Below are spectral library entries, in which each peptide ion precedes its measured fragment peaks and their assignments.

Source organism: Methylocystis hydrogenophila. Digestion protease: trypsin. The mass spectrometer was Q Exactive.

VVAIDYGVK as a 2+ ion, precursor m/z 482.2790
    (70.066 12)
    (72.082 100) Imm-V
    (74.061 2)
    (84.045 3)
    (84.081 4) Imm-K-NH3
    (86.097 36) Imm-L/I
    (101.071 1)
    (102.056 2)
    (110.072 5)
    (120.081 8)
    (129.102 6) y1-H2O
    (130.086 3) y1-NH3
    (136.076 7) Imm-Y
    (143.118 5) internal VA-CO
    (147.113 7) y1
    (155.081 1)
    (157.134 5) internal AI-CO
    (159.092 2)
    (169.134 2)
    (171.114 4) internal VA
    (171.149 96) a2
    (173.129 2)
    (175.119 5)
    (183.113 1)
    (185.129 3) internal AI
    (185.165 2)
    (191.118 2)
    (199.144 38) b2
    (201.123 2)
    (223.108 5)
    (240.098 6)
    (243.134 3)
    (246.181 3) y2
    (251.103 5)
    (254.149 3)
    (270.181 4) b3
    (300.155 5) internal AID
    (303.203 8) y3
    (304.164 2)
    (322.139 3)
    (325.187 2)
    (336.121 3) internal DYG
    (339.239 2)
    (353.181 2)
    (367.236 2)
    (381.685 1)
    (407.154 2)
    (416.224 1)
    (435.187 2) internal DYGV
    (466.266 17) y4
    (492.245 1)
    (506.226 4)
    (520.240 4)
    (529.309 3)
    (581.295 10) y5
    (591.314 2)
    (595.300 4)
    (619.308 3)
    (642.391 2)
    (659.384 1)
    (694.378 12) y6
    (713.429 3)
    (765.414 62) y7
    (864.484 9) y8
Estimated probability: 99%

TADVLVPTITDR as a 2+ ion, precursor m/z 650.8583
    (101.071 2)
    (110.072 1)
    (145.097 14) a2
    (173.092 14) b2
    (175.119 14) y1
    (185.165 4) internal VL-CO
    (187.108 8) internal DV-CO
    (199.108 1) internal PT
    (201.123 2)
    (213.160 7) internal VL
    (215.103 5) internal DV
    (215.138 2) internal TI
    (270.109 2) b3-H2O
    (286.140 4) internal ADV
    (288.119 44) b3
    (312.226 1) internal VLV
    (314.206 2)
    (328.187 8) internal DVL
    (342.166 1)
    (351.691 2) y6++
    (356.182 2)
    (359.192 13) a4
    (369.177 5) b4-H2O
    (387.187 20) b4
    (391.194 2) y3
    (399.222 3) internal ADVL
    (401.200 4)
    (411.220 2)
    (427.258 1) internal DVLV
    (441.231 1)
    (454.268 2)
    (455.250 3)
    (472.278 5) a5
    (482.261 10) b5-H2O
    (486.256 2)
    (500.271 16) b5
    (504.281 1) y4
    (554.315 1)
    (571.345 1) a6
    (581.329 2) b6-H2O
    (599.341 3) b6
    (605.327 2) y5
    (658.354 2)
    (684.367 3) y6-H2O
    (685.352 3) y6-NH3
    (702.378 100) y6
    (801.446 35) y7
    (914.530 36) y8
    (1013.600 5) y9
    (1128.626 12) y10
Estimated probability: 99%

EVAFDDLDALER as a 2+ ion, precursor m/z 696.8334
    (102.055 6) a1
    (110.072 10)
    (120.081 66) Imm-F
    (129.102 9)
    (136.076 8)
    (143.118 11) internal VA-CO
    (147.113 6)
    (157.133 4) internal AL-CO
    (159.091 17)
    (171.113 7) internal VA
    (175.119 18) y1
    (183.113 26)
    (185.129 3) internal AL
    (191.118 23) internal AF-CO
    (201.123 100) a2
    (211.108 13) b2-H2O
    (215.139 4)
    (219.113 10) internal AF
    (229.118 44) b2
    (254.149 6)
    (263.103 9) internal FD
    (282.145 17) b3-H2O
    (300.156 17) b3
    (304.161 9) y2
    (312.155 9)
    (330.166 6)
    (334.139 9) internal AFD
    (378.129 10) internal FDD
    (401.218 4)
    (417.246 8) y3
    (425.239 7)
    (429.214 4) b4-H2O
    (443.251 4)
    (449.167 6) internal AFDD
    (450.244 4)
    (488.282 32) y4
    (489.292 4)
    (534.252 4)
    (576.278 3)
    (603.310 29) y5
    (605.291 3)
    (643.307 3)
    (705.326 4)
    (706.334 7)
    (716.393 26) y6
    (756.423 9)
    (769.356 4)
    (787.354 4)
    (788.454 3)
    (831.419 39) y7
    (837.376 11)
    (885.507 3)
    (891.404 5)
    (928.436 4) y8-H2O
    (946.447 79) y8
    (950.455 7)
    (951.470 3)
    (992.450 7)
    (1014.484 6)
    (1063.510 4)
    (1093.516 48) y9
    (1156.591 3)
    (1164.554 68) y10
    (1221.546 3)
Estimated probability: 99%